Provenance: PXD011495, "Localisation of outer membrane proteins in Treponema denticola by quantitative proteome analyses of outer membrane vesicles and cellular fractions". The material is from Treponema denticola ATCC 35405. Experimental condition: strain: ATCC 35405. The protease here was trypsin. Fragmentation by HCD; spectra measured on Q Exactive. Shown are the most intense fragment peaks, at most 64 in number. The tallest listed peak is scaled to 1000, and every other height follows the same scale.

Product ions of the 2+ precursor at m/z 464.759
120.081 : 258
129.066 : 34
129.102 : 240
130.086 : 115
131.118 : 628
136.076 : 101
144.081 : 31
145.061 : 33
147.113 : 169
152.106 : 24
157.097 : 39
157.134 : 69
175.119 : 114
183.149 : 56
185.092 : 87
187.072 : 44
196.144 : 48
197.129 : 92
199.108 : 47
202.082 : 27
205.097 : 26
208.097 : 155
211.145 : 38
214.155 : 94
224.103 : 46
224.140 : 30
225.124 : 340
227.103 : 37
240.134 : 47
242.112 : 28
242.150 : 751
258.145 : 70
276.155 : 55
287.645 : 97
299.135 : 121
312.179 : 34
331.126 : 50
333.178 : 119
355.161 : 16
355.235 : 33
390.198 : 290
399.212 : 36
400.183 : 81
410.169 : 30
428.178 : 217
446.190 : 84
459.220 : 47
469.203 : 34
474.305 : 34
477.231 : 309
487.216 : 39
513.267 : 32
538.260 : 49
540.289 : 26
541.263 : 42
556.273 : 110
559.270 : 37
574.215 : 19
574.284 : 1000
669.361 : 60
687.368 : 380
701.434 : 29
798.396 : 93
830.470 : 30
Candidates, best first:
1) LQLPSGGEK (99%)
Formula: C40H69N11O14 | Calculated mass: 927.5025 Da | Explained intensity: 69% | Bond coverage: 7 of 8 | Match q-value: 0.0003 | Neutral mass: 927.503 Da
Fragment annotation:
129.10	y1-H2O
130.09	y1-NH3
145.06	SG internal
147.11	y1
157.10	PS-CO internal
183.15	LP-CO internal
185.09	PS internal
187.07	GE internal
202.08	SGG internal
211.15	LP internal
214.16	a2
224.10	PSG-H2O internal
224.14	b2-H2O
225.12	b2-NH3
242.11	PSG internal
242.15	b2
258.15	y2-H2O
276.16	y2
287.65	y6(2+)
299.14	PSGG internal
331.13	SGGE internal
333.18	y3
355.24	b3
390.20	y4
399.21	y8-H2O(2+)
428.18	PSGGE internal
459.22	y5-H2O
477.23	y5
556.27	y6-H2O
574.28	y6
669.36	y7-H2O
687.37	y7
798.40	y8-NH3